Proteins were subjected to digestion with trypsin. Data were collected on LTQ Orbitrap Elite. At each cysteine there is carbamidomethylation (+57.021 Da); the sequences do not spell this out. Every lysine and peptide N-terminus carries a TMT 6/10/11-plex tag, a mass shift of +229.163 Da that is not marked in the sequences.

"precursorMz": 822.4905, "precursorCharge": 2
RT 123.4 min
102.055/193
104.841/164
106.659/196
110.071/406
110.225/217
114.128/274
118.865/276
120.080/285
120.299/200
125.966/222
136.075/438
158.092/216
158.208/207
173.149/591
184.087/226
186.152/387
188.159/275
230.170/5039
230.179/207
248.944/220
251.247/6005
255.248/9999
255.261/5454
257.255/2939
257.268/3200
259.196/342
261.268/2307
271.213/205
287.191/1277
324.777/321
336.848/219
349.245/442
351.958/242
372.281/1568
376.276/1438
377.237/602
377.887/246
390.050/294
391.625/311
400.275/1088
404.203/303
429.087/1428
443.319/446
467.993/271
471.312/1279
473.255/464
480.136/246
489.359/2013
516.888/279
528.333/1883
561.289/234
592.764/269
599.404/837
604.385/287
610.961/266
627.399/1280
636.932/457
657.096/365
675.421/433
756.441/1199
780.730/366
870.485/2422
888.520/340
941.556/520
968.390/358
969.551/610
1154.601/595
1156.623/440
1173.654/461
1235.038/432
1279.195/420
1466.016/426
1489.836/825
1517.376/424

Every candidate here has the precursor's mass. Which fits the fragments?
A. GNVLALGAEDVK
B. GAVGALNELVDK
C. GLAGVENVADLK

GLAGVENVADLK, listed as C. b and y ion matches: 2 for A, 2 for B and 14 for C.

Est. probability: 0.99
Fragment assignments: 102.06 (imm E), 230.17 (tag ion), 259.20 (a1), 287.19 (b1), 372.28 (a2), 376.28 (y1), 400.28 (b2), 443.32 (a3), 471.31 (b3), 489.36 (y2), 528.33 (b4), 599.40 (a5), 604.39 (y3), 627.40 (b5), 675.42 (y4), 756.44 (b6), 870.49 (b7), 888.52 (y6), 941.56 (a8), 969.55 (b8), 1156.62 (y9-NH3), 1173.65 (y9)